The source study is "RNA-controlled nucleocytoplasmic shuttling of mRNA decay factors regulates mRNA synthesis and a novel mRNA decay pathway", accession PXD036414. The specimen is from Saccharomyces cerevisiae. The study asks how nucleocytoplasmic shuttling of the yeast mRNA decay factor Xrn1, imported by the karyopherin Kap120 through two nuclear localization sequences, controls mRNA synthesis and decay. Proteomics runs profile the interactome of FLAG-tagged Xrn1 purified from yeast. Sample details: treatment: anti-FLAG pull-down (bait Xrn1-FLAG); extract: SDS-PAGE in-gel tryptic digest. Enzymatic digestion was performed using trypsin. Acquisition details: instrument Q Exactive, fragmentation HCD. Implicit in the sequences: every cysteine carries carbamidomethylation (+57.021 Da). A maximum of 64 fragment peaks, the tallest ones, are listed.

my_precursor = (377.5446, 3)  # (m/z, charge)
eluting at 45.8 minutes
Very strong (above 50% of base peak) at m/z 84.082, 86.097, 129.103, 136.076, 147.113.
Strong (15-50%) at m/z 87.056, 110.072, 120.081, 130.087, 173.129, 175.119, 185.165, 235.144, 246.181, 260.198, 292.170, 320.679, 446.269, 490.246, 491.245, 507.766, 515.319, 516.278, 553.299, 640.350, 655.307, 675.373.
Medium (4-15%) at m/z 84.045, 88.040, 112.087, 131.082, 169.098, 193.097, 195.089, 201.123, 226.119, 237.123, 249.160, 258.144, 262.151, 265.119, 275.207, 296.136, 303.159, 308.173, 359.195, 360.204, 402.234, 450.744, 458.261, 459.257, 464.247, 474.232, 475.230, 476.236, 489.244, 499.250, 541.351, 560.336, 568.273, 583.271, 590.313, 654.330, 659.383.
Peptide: VNNKDNSVLK - secure
PTMs: none
Formula: C47H83N15O17
Calculated mass: 1129.6091 Da
Error: +2.5 ppm
Explained intensity: 42%
Backbone bonds with an ion: 7 of 9
Organism: Saccharomyces cerevisiae
Neutral mass: 1129.612 Da
Order taken from the database: N6-V8
Fragment ions:
84.08,K-17 immonium
86.10,L/I immonium
87.06,N immonium
88.04,D immonium
129.10,y1-18
130.09,y1-17
147.11,y1
260.20,y2
402.23,y7^2
450.74,y8-17^2
459.26,y8^2
507.77,y9-17^2
516.28,y9^2
560.34,y5
675.37,y6